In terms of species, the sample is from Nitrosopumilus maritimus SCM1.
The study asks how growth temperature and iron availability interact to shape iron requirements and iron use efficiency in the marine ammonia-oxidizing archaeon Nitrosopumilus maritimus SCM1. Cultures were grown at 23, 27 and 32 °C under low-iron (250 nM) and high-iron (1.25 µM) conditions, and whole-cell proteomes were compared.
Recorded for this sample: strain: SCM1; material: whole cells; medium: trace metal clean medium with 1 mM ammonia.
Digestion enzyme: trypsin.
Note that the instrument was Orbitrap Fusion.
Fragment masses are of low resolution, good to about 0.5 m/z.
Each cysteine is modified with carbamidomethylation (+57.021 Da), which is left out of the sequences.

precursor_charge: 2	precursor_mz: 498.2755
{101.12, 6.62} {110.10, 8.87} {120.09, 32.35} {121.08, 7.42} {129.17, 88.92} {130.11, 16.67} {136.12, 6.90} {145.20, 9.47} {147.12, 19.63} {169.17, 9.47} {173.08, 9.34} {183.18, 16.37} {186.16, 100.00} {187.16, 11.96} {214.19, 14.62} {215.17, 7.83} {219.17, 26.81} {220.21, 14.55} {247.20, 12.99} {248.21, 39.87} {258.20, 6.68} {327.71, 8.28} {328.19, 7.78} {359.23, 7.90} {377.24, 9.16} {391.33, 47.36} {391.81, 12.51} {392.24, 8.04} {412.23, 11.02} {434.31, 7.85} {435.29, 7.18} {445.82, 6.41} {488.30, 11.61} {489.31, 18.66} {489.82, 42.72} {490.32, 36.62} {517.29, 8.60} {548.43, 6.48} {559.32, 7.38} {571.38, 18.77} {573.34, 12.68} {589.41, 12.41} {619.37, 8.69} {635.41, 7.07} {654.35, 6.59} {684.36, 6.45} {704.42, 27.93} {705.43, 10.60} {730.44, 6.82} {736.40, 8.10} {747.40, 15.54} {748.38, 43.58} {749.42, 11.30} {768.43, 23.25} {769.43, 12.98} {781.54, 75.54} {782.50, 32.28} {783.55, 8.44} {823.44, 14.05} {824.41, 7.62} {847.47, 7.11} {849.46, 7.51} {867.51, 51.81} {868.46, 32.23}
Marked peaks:
101.12	a1
129.17	y1-H2O
136.12	immonium Y
147.12	y1
248.21	y2
359.23	y3-H2O
377.24	y3
434.31	y7++
488.30	b4-H2O
490.32	y4
571.38	y5-H2O
589.41	y5
619.37	b5
704.42	y6
705.43	y6 iso1
730.44	b6-H2O
748.38	b6
749.42	b6 iso1
867.51	y7
868.46	y7 iso1
Assignment: KYDVIETK, almost certain
Modifications: none
Chemical formula: C45H74N10O15
Monoisotopic mass: 994.5335 Da
Precursor mass error: +2.9 ppm
Intensity explained: 38%
Backbone bonds with an ion: 7 of 7
Source protein: NAD(P)H dehydrogenase (Quinone) (Nmar_1170, A9A5R1)
Residues: 35-42